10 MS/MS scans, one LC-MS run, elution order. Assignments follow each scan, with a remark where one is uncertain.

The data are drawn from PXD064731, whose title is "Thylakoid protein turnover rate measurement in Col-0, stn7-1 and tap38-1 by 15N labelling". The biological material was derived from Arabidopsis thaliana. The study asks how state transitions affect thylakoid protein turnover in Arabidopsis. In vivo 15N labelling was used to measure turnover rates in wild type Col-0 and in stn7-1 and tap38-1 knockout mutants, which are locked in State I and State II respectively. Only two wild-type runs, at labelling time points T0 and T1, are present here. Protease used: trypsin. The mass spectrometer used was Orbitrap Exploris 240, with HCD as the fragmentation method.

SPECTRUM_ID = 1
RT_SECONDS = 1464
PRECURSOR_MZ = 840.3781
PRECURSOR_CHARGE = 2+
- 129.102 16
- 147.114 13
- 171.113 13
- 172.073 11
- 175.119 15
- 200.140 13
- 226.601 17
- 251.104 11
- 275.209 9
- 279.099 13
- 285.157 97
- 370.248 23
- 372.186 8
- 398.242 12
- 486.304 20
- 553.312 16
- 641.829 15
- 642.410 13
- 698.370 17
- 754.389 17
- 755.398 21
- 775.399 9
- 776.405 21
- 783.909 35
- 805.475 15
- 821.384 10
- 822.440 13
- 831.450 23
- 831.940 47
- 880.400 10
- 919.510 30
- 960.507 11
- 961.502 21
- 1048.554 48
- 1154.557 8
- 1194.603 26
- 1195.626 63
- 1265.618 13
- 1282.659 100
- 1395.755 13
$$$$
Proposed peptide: none found
Precursor neutral mass: 1678.742 Da

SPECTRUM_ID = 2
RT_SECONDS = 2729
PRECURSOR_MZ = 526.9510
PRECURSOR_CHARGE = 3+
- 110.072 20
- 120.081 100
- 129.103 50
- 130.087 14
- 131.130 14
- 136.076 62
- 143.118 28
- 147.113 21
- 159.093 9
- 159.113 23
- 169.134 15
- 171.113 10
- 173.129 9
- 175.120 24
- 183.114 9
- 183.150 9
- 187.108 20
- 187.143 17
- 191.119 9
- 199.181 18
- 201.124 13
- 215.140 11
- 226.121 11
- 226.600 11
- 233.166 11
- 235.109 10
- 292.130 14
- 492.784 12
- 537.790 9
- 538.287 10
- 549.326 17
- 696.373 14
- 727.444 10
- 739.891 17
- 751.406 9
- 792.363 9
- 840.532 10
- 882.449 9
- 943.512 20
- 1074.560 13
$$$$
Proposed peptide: VSGFLMSDKLEVPR with an M+1 precursor - 0.80
Precursor neutral mass: 1577.831 Da (M+1 peak)
Peak identities:
175.120 → y1 +R
1074.560 → y9
537.790 → y9(2+)
696.373 → y12(2+) +GFL
739.891 → y13(2+) +S
187.108 → b2 +VS
226.121 → b3-H2O
159.113 → a2
292.130 → SGF internal
120.081 → F immonium
538.287 → y9(2+)+i

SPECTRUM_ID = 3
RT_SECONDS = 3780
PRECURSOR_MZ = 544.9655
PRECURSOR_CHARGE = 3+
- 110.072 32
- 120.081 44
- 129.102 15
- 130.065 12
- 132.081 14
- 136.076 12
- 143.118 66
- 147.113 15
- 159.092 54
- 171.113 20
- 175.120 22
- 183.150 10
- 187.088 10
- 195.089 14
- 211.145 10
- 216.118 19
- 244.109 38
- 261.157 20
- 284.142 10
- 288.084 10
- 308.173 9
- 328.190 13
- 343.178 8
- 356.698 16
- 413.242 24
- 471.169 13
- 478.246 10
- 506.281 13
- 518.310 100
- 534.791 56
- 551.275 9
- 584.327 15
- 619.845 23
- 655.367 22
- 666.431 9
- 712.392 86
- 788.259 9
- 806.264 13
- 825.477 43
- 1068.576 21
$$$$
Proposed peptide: no reliable match
Precursor neutral mass: 1631.875 Da

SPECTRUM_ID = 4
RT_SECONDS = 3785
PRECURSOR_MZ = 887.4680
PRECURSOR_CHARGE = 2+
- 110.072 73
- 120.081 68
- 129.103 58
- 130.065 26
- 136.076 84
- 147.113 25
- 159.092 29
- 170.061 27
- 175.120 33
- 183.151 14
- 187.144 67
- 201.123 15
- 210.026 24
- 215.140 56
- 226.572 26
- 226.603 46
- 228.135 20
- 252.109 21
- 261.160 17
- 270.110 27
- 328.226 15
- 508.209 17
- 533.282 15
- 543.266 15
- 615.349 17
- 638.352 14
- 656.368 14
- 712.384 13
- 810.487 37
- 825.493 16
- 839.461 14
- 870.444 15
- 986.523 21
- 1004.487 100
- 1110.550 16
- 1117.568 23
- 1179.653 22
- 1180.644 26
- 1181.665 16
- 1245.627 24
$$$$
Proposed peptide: TLLAEGAIPMGSVAWEK with an M+1 precursor - 0.90
Monoisotopic mass: 1771.9179 Da | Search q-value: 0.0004 | Precursor neutral mass: 1772.921 Da (M+1 peak) | Residues whose order the peaks leave open: T1-L2, A4-E5, G6-A7, P9-V13, A14-E16
Peak identities:
147.113 → y1 +K
533.282 → y4 +AWE
1004.487 → y9
1117.568 → y10 +I
1245.627 → y12 +GA
215.140 → b2 +TL
328.226 → b3 +L
656.368 → b7
129.103 → y1-H2O
638.352 → b7-H2O
187.144 → a2
159.092 → W immonium

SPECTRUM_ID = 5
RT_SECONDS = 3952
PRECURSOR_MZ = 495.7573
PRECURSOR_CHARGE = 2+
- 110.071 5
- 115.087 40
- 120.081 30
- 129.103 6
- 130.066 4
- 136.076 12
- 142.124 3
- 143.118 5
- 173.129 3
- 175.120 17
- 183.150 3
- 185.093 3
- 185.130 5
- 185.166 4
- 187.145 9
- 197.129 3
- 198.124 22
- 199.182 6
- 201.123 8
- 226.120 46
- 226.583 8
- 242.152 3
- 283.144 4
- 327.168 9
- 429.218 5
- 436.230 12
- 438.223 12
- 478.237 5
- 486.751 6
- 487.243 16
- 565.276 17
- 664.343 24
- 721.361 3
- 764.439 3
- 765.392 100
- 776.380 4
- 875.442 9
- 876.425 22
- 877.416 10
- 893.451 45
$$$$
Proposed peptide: PQTVENFR - 0.99
Monoisotopic mass: 989.4930 Da | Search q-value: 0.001 | Precursor neutral mass: 989.500 Da | Residues whose order the peaks leave open: N6-F7
Peak identities:
175.120 → y1 +R
436.230 → y3 +NF
565.276 → y4 +E
283.144 → y4(2+)
664.343 → y5 +V
765.392 → y6 +T
893.451 → y7 +Q
226.120 → b2 +PQ
327.168 → b3 +T
875.442 → y7-H2O
876.425 → y7-NH3
438.223 → y7-H2O(2+)
198.124 → a2
486.751 → parent-H2O(2+)
487.243 → parent-NH3(2+)
173.129 → TV-CO internal
201.123 → TV internal
120.081 → F immonium

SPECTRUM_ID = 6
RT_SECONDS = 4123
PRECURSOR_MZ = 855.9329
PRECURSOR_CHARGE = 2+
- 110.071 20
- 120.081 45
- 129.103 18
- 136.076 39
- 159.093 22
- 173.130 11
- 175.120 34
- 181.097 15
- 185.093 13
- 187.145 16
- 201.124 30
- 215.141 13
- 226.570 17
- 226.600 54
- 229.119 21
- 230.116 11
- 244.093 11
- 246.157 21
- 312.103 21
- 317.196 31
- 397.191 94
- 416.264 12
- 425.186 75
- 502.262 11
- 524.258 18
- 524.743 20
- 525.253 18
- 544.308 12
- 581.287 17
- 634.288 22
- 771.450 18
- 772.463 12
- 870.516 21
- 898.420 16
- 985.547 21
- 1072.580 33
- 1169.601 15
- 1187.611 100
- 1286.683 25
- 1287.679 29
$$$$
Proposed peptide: C[Pyro-carbamidomethyl]PALVDSDVNLQVAAR - 0.70
Precursor neutral mass: 1709.851 Da
Peak identities:
175.120 → y1 +R
246.157 → y2 +A
317.196 → y3 +A
416.264 → y4 +V
771.450 → y7 +NLQ
870.516 → y8 +V
985.547 → y9 +D
1072.580 → y10 +S
1187.611 → y11 +D
1286.683 → y12 +V
312.103 → b3 +C[Pyro-carbamidomethyl]PA
425.186 → b4 +L
524.258 → b5 +V
1169.601 → y11-H2O
397.191 → a4
1287.679 → y12+i

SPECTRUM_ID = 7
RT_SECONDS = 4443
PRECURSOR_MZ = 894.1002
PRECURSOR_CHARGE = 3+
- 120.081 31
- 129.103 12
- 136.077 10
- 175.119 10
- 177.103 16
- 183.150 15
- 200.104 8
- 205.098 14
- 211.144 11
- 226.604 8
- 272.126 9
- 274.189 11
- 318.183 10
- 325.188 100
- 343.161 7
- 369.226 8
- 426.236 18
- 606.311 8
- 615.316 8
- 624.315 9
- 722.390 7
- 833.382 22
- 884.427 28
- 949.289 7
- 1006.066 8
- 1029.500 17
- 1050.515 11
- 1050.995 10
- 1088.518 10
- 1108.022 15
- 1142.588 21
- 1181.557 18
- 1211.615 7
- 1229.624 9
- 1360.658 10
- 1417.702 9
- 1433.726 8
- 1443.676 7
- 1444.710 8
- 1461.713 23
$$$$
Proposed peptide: GFLFDC[Carbamidomethyl]IERPNELGFPYSAGSFR with an M+1 precursor - 0.90
Monoisotopic mass: 2678.2588 Da | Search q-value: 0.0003 | Precursor neutral mass: 2679.279 Da (M+1 peak) | Residues whose order the peaks leave open: G1-F2, C6-P10, N11-L13, G14-F15, P16-Y17, S18-F22
Peak identities:
175.119 → y1 +R
624.315 → y6
884.427 → y8 +PY
1088.518 → y10 +GF
1444.710 → y13 +NEL
1050.515 → y18(2+)
1108.022 → y19(2+) +D
1181.557 → y20(2+) +F
205.098 → b2 +GF
318.183 → b3 +L
606.311 → y6-H2O
177.103 → a2
120.081 → F immonium
136.077 → Y immonium

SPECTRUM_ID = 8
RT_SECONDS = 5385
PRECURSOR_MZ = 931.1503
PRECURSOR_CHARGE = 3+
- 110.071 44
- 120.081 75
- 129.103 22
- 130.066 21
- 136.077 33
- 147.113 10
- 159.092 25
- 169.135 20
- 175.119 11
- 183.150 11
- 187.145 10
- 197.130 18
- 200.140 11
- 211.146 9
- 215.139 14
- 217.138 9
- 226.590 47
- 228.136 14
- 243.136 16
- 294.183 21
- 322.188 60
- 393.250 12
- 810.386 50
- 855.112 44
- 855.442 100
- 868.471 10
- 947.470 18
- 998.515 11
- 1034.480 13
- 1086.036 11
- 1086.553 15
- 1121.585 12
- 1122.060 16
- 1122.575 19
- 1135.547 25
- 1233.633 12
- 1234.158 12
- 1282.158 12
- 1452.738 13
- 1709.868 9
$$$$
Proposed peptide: GAVPPVVSFNLGSLGFLTSHPFEDFR with an M+1 precursor - 0.90
Monoisotopic mass: 2789.4177 Da | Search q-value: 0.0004 | Precursor neutral mass: 2790.429 Da (M+1 peak) | Residues whose order the peaks leave open: G1-V3, P5-V7, S8-T18, S19-H20, P21-D24
Peak identities:
175.119 → y1 +R
322.188 → y2 +F
810.386 → y6
1034.480 → y8 +SH
1086.036 → y19(2+)
1233.633 → y22(2+) +PVV
1282.158 → y23(2+) +P
855.112 → y23(3+)
228.136 → b3 +GAV
200.140 → a3
294.183 → VPP internal
393.250 → VPPV internal
110.071 → H immonium
120.081 → F immonium
855.442 → y23(3+)+i

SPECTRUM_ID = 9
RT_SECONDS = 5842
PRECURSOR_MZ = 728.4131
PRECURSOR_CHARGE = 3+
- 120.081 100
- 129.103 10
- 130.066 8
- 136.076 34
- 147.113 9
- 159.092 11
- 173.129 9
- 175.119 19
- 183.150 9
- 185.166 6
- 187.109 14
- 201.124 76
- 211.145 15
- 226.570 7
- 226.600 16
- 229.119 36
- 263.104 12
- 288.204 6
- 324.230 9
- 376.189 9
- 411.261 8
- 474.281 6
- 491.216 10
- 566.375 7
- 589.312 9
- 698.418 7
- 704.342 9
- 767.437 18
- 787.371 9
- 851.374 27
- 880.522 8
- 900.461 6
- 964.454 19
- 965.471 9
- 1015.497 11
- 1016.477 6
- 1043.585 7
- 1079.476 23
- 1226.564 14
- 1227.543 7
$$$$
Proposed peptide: LSPLLPFSLGNYLYGLTSVK with an M+1 precursor - 0.85
Monoisotopic mass: 2181.2085 Da | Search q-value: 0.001 | Precursor neutral mass: 2182.217 Da (M+1 peak) | Residues whose order the peaks leave open: L1-S2, P3-L4, L5-N11, Y14-V19
Peak identities:
147.113 → y1 +K
767.437 → y7
880.522 → y8 +L
1043.585 → y9 +Y
201.124 → b2 +LS
411.261 → b4 +PL
129.103 → y1-H2O
173.129 → a2
183.150 → PL-CO internal
187.109 → SV internal
211.145 → PL internal
324.230 → PLL internal
120.081 → F immonium
136.076 → Y immonium

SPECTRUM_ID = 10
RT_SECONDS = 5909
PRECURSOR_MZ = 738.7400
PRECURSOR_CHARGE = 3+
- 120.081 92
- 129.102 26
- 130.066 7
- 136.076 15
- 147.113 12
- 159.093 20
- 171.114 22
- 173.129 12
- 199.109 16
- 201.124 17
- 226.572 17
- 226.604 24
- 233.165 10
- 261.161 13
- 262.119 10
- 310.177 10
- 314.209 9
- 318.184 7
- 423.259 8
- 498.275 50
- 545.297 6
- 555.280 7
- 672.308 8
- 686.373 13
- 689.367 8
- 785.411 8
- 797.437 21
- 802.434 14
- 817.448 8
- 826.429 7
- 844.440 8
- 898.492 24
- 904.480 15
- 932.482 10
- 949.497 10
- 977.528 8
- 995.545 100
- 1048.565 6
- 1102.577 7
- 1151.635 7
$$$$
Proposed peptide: FNGLAWLFLGVPTSSSLLYK with an M+1 precursor - 0.99
Monoisotopic mass: 2212.1932 Da | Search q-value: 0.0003 | Precursor neutral mass: 2213.198 Da (M+1 peak) | Residues whose order the peaks leave open: F1-N2, G3-L7, G10-V11, S14-L17
Peak identities:
147.113 → y1 +K
310.177 → y2 +Y
423.259 → y3 +L
797.437 → y7
898.492 → y8 +T
995.545 → y9 +P
498.275 → y9(2+)
1151.635 → y11 +GV
262.119 → b2 +FN
802.434 → b7
949.497 → b8 +F
129.102 → y1-H2O
977.528 → y9-H2O
1102.577 → b10-NH3
171.114 → GL internal
173.129 → SL-CO internal
199.109 → PT internal
201.124 → SL internal
233.165 → LF-CO internal
261.161 → LF internal
314.209 → SLL internal
318.184 → FLG internal
120.081 → F immonium
136.076 → Y immonium
159.093 → W immonium